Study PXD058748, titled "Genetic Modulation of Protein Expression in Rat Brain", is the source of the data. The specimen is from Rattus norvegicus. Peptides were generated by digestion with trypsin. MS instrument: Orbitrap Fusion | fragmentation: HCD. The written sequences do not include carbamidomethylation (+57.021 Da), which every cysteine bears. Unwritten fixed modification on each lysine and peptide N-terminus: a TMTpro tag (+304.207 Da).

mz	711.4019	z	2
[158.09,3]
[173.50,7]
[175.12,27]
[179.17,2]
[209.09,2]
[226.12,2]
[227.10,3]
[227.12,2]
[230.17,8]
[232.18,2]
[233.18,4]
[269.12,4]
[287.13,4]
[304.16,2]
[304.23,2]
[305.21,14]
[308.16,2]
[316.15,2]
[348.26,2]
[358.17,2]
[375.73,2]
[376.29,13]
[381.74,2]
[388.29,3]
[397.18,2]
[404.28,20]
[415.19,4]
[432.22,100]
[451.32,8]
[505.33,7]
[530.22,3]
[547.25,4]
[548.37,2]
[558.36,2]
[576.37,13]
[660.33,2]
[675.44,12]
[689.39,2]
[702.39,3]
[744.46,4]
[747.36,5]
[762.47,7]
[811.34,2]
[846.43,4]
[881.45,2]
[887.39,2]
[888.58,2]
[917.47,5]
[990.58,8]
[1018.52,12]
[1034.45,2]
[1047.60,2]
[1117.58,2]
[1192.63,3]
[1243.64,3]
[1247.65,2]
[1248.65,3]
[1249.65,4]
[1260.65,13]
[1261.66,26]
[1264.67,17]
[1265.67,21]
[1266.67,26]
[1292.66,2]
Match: VTAVSIDGAER [99%]
Mods: only the fixed ones | Molecular formula: C54[13C]7H105N15[15N]2O21 | Calculated monoisotopic mass: 1420.7846 Da | Precursor error: +3.2 ppm | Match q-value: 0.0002 | Protein: Torsin-1A-interacting protein 2 (Tor1aip2, Q6P752) | Residues: 433-443 | Protein's organism: Rattus norvegicus | Neutral mass: 1420.789 Da
Ion assignments:
[158.09,3] "y1-NH3"
[173.50,7] "unassigned"
[175.12,27] "y1"
[179.17,2] "unassigned"
[209.09,2] "unassigned"
[226.12,2] "unassigned"
[227.10,3] "unassigned"
[227.12,2] "unassigned"
[230.17,8] "unassigned"
[232.18,2] "unassigned"
[233.18,4] "unassigned"
[269.12,4] "unassigned"
[287.13,4] "y2-NH3"
[304.16,2] "y2"
[304.23,2] "unassigned"
[305.21,14] "whole tag"
[308.16,2] "unassigned"
[316.15,2] "SID internal"
[348.26,2] "unassigned"
[358.17,2] "y3-NH3"
[375.73,2] "unassigned"
[376.29,13] "a1"
[381.74,2] "unassigned"
[388.29,3] "unassigned"
[397.18,2] "unassigned"
[404.28,20] "b1"
[415.19,4] "y4-NH3"
[432.22,100] "y4"
[451.32,8] "unassigned"
[505.33,7] "b2"
[530.22,3] "y5-NH3"
[547.25,4] "y5"
[548.37,2] "a3"
[558.36,2] "b3-H2O"
[576.37,13] "b3"
[660.33,2] "y6"
[675.44,12] "b4"
[689.39,2] "unassigned"
[702.39,3] "precursor-H2O^2+"
[744.46,4] "b5-H2O"
[747.36,5] "y7"
[762.47,7] "b5"
[811.34,2] "unassigned"
[846.43,4] "y8"
[881.45,2] "unassigned"
[887.39,2] "unassigned"
[888.58,2] "unassigned"
[917.47,5] "y9"
[990.58,8] "b7"
[1018.52,12] "y10"
[1034.45,2] "unassigned"
[1047.60,2] "b8"
[1117.58,2] "unassigned"
[1192.63,3] "unassigned"
[1243.64,3] "unassigned"
[1247.65,2] "unassigned"
[1248.65,3] "unassigned"
[1249.65,4] "unassigned"
[1260.65,13] "unassigned"
[1261.66,26] "unassigned"
[1264.67,17] "unassigned"
[1265.67,21] "unassigned"
[1266.67,26] "unassigned"
[1292.66,2] "unassigned"